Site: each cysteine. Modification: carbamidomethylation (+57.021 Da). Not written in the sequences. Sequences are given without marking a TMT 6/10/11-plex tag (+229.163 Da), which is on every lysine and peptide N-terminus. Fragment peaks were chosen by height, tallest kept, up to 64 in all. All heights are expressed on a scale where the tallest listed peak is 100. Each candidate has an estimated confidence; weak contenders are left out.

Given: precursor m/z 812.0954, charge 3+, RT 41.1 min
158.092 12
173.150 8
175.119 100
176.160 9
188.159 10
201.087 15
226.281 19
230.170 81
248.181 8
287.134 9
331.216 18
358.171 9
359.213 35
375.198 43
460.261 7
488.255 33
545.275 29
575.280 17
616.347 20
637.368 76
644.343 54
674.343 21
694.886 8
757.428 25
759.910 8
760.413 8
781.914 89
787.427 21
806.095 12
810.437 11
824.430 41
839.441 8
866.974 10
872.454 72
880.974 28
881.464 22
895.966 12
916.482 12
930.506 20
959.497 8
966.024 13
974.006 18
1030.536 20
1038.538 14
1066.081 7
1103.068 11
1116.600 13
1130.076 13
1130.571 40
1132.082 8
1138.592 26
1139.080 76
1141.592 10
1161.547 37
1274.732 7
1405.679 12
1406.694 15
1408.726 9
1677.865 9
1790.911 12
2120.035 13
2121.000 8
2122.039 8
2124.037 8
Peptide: EEGVIDSSDKEIVAEAER (confidence 0.99)
Calculated mass: 2433.2641 Da
Precursor mass error: +0.1 ppm
Explained intensity: 77%
Protein's organism: Homo sapiens
Observed mass: 2433.264 Da
Order taken from the database: none
Fragment ions: y1-NH3 = 158.092; y1 = 175.119; internal AE = 201.087; intact tag = 230.170; y2-NH3 = 287.134; a1 = 331.216; y3-NH3 = 358.171; b1 = 359.213; y3 = 375.198; a2 = 460.261; b2 = 488.255; b3 = 545.275; y5 = 575.280; a4 = 616.347; y9++ = 637.368; b4 = 644.343; y6 = 674.343; y10++ = 694.886; b5 = 757.428; b10++ = 759.910; b10++ iso1 = 760.413; y12++ = 781.914; y7 = 787.427; p-H2O+++ = 806.095; b11++ = 824.430; y13++ = 839.441; b6 = 872.454; b12++ = 880.974; y14++ = 895.966; y8 = 916.482; b13++ = 930.506; b7 = 959.497; b14++ = 966.024; y16++ = 974.006; b15++ = 1030.536; y17++ = 1038.538; b16++ = 1066.081; b17++ = 1130.571; b9 = 1161.547; y13 = 1677.865; y14 = 1790.911

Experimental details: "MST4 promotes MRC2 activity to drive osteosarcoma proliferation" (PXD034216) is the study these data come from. Organism(s): Homo sapiens. Sample conditions: strain: SaOS-2; material: osteosarcoma cells; tmt mix: MST4 overexpression and empty vector control, three replicates each. The peptides result from digestion with trypsin. Measured on Orbitrap Fusion (HCD).